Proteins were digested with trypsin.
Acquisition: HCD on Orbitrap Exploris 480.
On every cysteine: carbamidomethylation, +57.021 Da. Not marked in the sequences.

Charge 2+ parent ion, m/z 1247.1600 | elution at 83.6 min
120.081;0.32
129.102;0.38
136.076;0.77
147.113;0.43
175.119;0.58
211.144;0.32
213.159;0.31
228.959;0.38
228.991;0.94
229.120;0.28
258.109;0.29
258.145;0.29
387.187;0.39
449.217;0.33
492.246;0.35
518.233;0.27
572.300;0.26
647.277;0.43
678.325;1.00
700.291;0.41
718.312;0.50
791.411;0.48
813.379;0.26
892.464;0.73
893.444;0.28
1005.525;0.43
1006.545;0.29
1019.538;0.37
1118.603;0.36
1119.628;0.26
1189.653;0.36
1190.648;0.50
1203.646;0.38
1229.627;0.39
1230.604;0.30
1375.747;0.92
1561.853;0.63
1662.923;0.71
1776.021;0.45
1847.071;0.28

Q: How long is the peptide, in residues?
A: The peptide is 23 residues long.

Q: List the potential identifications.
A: TGVEMEALTSVSVALLTIWDMVK (confidence 90%)

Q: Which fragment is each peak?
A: {"678.33": "y5", "1375.75": "y12", "892.46": "y7", "1662.92": "y15", "1561.85": "y14", "1190.65": "y10 iso1", "718.31": "b7", "791.41": "y6", "1776.02": "y16", "647.28": "b6", "1005.53": "y8", "147.11": "y1", "700.29": "b7-H2O", "387.19": "b4", "129.10": "y1-H2O", "1118.60": "y20 2+", "1189.65": "y10", "492.25": "y4", "258.15": "b3", "1847.07": "y17", "229.12": "internal VE", "518.23": "b5", "813.38": "b8-H2O"}

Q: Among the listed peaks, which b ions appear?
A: b3, b4, b5, b6 and b7.

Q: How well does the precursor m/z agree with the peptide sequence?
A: +5.9 ppm, based on a calculated m/z of 1247.1526.